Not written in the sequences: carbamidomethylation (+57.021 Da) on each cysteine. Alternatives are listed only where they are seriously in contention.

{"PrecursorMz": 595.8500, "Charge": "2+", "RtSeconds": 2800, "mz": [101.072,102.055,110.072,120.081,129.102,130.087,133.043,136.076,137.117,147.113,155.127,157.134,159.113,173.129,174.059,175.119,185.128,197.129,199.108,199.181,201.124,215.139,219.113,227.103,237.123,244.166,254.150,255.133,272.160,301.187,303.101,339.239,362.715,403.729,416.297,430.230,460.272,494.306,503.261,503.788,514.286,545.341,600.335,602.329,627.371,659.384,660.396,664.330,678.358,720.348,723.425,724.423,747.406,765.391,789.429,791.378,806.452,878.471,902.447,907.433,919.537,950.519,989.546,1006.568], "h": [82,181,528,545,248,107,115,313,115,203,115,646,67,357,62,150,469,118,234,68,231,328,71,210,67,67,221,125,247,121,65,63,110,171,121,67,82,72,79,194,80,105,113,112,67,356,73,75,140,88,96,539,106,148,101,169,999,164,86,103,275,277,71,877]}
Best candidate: ALSIFNELRK (very high, 99%)
Chemical formula: C54H91N15O15
Calculated monoisotopic mass: 1189.6819 Da
Intensity explained: 55%
From protein: Cell division cycle protein 23 homolog (CDC23, Q9UJX2)
Residues: 282-291
Species: Homo sapiens
Marked peaks: 102.055 -> immonium E, 120.081 -> immonium F, 129.102 -> y1-H2O, 130.087 -> y1-NH3, 147.113 -> y1, 157.134 -> a2, 173.129 -> internal LS-CO, 185.128 -> b2, 201.124 -> internal LS, 244.166 -> a3, 254.150 -> b3-H2O, 272.160 -> b3, 403.729 -> y6 2+, 416.297 -> y3, 460.272 -> y7 2+, 503.788 -> y8 2+, 514.286 -> b9-NH3 2+, 545.341 -> y4, 659.384 -> y5, 789.429 -> y6-NH3, 806.452 -> y6, 919.537 -> y7, 989.546 -> y8-NH3, 1006.568 -> y8

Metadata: Organism(s): Homo sapiens. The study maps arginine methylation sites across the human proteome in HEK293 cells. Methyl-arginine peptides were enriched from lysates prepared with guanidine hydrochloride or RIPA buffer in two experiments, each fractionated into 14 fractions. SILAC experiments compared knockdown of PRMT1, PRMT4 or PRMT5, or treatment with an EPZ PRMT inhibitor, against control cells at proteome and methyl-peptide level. The sample: strain: HEK293; material: cells; extract: total proteome; method: SILAC labelling; fraction: 10. Protein cleavage by trypsin. How were the ions fragmented? By HCD.